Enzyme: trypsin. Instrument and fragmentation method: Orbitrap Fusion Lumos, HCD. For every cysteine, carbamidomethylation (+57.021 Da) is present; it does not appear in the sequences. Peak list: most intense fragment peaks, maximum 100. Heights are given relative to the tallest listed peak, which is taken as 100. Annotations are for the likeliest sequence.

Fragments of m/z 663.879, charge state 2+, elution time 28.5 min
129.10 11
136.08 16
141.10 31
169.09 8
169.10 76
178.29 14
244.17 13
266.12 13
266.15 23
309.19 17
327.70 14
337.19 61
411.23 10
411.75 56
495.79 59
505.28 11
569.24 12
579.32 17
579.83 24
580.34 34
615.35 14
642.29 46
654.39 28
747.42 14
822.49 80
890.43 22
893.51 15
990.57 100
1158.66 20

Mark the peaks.
244.17 is y2 +PK | 654.39 is y5 +PAK(+114.04) | 822.49 is y7 +PA | 411.75 is y7++ | 893.51 is y8 +A | 990.57 is y9 +P | 495.79 is y9++ | 1158.66 is y11 +PA | 579.83 is y11++ | 615.35 is y12++ +A | 169.10 is b2 +PA | 266.15 is b3 +P | 337.19 is b4 +A | 505.28 is b6 +PA | 129.10 is y1-H2O | 141.10 is a2 | 309.19 is a4 | 411.23 is int. PAK(+114.04) | 579.32 is int. PAPAK(+114.04) | 580.34 is y11++ iso1

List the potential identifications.
1. PAPAPAPAPAK(+114.04)PK: 0.99

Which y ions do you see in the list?
y2, y5, y7, y8, y9, y11 and y12.

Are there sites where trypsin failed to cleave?
Missed sites: 0.

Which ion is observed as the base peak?
Identity of m/z 990.57: y9 - the last 9 residues (PAPAPAKPK), charge 1+.

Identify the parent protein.
Myosin light chain 1/3, skeletal muscle isoform (Myl1, P05977), residues 16 to 28.